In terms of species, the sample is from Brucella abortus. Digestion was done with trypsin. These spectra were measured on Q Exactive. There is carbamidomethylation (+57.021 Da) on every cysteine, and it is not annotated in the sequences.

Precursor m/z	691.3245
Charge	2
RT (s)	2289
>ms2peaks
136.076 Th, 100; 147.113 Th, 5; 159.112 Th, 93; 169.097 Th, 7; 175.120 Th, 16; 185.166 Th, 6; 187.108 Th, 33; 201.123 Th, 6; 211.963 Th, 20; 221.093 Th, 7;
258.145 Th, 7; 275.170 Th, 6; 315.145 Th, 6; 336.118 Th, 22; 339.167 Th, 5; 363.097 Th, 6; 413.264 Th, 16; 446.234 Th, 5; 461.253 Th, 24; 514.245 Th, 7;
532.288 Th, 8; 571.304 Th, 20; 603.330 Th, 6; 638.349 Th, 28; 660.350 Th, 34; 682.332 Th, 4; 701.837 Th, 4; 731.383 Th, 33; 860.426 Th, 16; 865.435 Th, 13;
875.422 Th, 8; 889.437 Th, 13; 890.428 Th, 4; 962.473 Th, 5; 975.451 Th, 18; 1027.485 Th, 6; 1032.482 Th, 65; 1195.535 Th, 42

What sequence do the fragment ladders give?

For the precursor at m/z 691.3245 in charge state 2+, the neutral mass is 1380.634 Da.

Take water plus a proton (19.018) as the start and read the y series from the C-terminus:
y1 147.113: +128.095 = K
y2 275.170: +128.057 = Q
y3 461.253: +186.083 = W
y4 532.288: +71.035 = A
y5 603.330: +71.042 = A
y6 660.350: +57.020 = G
y7 731.383: +71.033 = A
y8 860.426: +129.043 = E
y9 975.451: +115.025 = D
y10 1032.482: +57.031 = G
y11 1195.535: +163.053 = Y
From the end of the y ladder to the whole peptide (MH+): 186.11 = possibly S + V

So far the sequence reads [186.11 Da]YGDEAGAAWQK, with masses in place of the unread parts.

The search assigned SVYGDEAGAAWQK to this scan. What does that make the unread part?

186.11 = SV (calculated 186.100)
Total: 1380.631 Da calculated, 1380.634 Da from the precursor.

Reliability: 99%
Explained peaks: 136.08 is immonium Y | 147.11 is y1 | 159.11 is a2 | 169.10 is b2-H2O | 187.11 is b2 | 221.09 is internal YG | 258.15 is y2-NH3 | 275.17 is y2 | 315.15 is internal WQ | 336.12 is internal YGD | 461.25 is y3 | 532.29 is y4 | 603.33 is y5 | 660.35 is y6 | 731.38 is y7 | 860.43 is y8 | 975.45 is y9 | 1032.48 is y10 | 1195.54 is y11